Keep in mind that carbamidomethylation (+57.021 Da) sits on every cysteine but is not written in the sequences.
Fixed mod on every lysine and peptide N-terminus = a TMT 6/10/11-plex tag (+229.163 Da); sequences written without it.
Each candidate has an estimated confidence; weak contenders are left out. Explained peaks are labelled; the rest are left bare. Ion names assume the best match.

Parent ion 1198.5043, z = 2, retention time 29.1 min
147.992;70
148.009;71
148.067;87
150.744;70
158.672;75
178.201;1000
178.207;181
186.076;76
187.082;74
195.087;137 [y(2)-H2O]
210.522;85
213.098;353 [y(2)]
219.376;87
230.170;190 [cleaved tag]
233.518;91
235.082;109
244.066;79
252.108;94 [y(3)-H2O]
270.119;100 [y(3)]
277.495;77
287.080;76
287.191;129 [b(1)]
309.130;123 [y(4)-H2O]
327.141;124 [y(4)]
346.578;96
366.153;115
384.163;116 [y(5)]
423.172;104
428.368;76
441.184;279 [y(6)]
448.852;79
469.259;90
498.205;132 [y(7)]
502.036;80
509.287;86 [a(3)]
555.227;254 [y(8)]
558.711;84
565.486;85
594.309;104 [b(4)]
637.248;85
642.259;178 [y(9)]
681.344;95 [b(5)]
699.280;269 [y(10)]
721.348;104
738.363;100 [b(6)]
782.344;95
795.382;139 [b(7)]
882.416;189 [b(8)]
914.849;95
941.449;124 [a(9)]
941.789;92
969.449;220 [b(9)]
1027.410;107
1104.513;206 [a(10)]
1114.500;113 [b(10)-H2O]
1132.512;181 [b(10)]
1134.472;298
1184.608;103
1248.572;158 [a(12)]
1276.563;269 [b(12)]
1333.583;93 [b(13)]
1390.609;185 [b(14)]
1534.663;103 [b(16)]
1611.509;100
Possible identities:
#1 GSYGSGGSSYGSGGGSYGSGGGGGGHG, very strong, 99%
Mods: only the fixed ones
Molecular formula: C94[13C]4H139N30[15N]O40
Calculated monoisotopic mass: 2394.9900 Da
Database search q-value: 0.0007
Protein match: Keratin, type II cytoskeletal 1 (KRT1, P04264)
Protein positions: 550-576

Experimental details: Source species: Mus musculus. Sample details: run type: fraction series; material: liver; genotype: Hlcs floxed; time: 24 h fasted; tmt mix: eGFP-injected control and iCre-injected Hlcs liver knockout; fraction: 9. Enzymatic digestion was performed using trypsin. Mass spectrometer Orbitrap Fusion Lumos, fragmentation HCD.